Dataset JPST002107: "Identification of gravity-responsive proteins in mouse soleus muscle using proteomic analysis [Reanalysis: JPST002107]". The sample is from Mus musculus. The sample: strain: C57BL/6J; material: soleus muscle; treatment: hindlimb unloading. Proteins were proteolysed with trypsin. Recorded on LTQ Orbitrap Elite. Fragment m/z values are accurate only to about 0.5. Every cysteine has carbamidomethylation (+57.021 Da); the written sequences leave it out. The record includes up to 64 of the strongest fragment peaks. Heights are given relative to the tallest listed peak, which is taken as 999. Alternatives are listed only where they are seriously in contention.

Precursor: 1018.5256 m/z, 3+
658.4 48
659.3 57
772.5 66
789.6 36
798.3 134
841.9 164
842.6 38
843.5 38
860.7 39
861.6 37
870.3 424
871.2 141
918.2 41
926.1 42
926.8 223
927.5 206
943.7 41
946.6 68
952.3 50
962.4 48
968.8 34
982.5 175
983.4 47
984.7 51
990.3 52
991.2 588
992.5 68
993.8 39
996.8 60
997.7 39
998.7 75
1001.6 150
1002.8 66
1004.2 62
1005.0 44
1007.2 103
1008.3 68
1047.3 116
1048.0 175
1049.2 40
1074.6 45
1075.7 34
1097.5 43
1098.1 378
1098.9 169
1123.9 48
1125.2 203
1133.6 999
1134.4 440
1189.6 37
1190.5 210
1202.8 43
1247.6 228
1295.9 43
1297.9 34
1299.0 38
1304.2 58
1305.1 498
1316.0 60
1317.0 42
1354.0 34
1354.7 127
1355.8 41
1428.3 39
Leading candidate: ISFVDNIATLQLGSPEASQSGKYVCQIK (confidence 90%)
Chemical formula: C134H217N35O44S
Calculated monoisotopic mass: 3052.5539 Da
Explained intensity: 26%
Bond coverage: 8 of 27
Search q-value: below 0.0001
Species: Mus musculus
Precursor neutral mass: 3052.555 Da
Residues the ladder does not order: I1-V4, D5-N6, A8-T9, L12-G13, P15-K28
Explained peaks: y21(2+) (1133.6); y17(2+) (926.8); y15(2+) (841.9); y14(2+) (798.3); b13-H2O (1354.7); y19(2+) (1047.3); y24(2+) (1304.2); b6-NH3 (659.3); b10 (1074.6); b11 (1202.8); b13-H2O M+1 (1355.8); y22(2+) (1189.6); b10 M+1 (1075.7)